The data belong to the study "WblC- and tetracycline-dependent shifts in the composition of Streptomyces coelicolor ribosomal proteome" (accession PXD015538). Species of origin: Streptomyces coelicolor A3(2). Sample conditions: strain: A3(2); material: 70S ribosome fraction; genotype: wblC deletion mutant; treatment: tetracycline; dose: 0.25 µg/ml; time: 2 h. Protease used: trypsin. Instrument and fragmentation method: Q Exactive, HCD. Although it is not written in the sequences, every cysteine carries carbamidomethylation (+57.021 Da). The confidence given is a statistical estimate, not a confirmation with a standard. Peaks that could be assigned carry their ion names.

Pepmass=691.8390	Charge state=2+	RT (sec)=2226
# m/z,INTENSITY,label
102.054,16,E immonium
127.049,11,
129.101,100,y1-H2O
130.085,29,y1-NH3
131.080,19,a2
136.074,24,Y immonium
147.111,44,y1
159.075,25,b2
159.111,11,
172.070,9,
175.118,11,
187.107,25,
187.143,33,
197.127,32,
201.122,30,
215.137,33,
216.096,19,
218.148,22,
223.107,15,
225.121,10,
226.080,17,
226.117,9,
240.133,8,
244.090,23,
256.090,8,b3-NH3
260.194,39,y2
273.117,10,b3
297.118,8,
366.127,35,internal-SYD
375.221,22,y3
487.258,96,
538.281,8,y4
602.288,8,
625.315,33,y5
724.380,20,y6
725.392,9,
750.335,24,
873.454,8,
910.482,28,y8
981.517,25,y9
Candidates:
* TGNEASVVSYDLK [confident, 99%]
Chemical formula: C59H95N15O23 | Precursor mass error: -6.6 ppm | Cleavages seen: 10 of 12 | Species: Streptomyces coelicolor | Order not fixed by the main ion series: T1-G2, S6-V7